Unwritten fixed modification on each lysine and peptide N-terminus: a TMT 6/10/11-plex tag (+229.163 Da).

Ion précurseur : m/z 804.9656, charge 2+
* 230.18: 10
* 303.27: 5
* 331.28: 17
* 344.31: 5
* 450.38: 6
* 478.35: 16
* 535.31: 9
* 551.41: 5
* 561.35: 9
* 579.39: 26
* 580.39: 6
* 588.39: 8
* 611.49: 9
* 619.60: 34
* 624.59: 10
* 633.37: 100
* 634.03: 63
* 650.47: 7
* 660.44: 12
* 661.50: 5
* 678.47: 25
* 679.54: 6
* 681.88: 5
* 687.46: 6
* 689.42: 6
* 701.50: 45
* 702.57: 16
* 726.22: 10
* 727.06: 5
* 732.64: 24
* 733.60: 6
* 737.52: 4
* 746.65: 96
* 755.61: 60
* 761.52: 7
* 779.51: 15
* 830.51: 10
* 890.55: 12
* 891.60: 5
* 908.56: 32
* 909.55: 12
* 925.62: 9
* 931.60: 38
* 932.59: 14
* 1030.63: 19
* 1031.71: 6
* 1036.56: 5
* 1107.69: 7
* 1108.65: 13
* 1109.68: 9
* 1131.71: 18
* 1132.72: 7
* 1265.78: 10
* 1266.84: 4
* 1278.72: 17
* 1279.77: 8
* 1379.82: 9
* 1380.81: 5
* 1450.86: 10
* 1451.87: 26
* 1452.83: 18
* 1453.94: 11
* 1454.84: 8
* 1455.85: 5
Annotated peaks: 344.31 is y3, 701.50 is y4, 830.51 is y5, 931.60 is y6, 1030.63 is y7, 1131.71 is y8, 1278.72 is y9, 331.28 is b1, 478.35 is b2, 579.39 is b3, 678.47 is b4, 779.51 is b5, 908.56 is b6, 1265.78 is b7, 633.37 is b7++, 746.65 is b9++, 230.18 is y2-NH3, 561.35 is b3-H2O, 660.44 is b4-H2O, 761.52 is b5-H2O, 890.55 is b6-H2O, 303.27 is a1, 450.38 is a2, 551.41 is a3, 650.47 is a4, 580.39 is b3 isotope, 661.50 is b4-H2O isotope, 679.54 is b4 isotope, 702.57 is y4 isotope, 891.60 is b6-H2O isotope, 909.55 is b6 isotope, 932.59 is y6 isotope, 1031.71 is y7 isotope, 1132.72 is y8 isotope, 1266.84 is b7 isotope, 1279.77 is y9 isotope
Putative peptide: TFTVTEKPEV
Conf.: high, 99%
Calculated monoisotopic mass: 1607.9176 Da
Precursor error: -0.6 ppm
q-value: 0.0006
Source protein: Immunoglobulin G-binding protein G (spg, P06654)
Location: 277-286
Organism: Streptococcus sp.
Neutral mass: 1607.917 Da
Order not fixed by the main ion series: P8-E9

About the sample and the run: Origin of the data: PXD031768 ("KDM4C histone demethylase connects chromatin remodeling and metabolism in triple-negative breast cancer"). Sample species: Homo sapiens. Experimental condition: extract: KDM4C chromatin immunoprecipitation (RIME). Proteolysis: trypsin. Spectra were acquired by CID fragmentation; the instrument was LTQ Orbitrap Velos. Fragment m/z values are accurate only to about 0.5.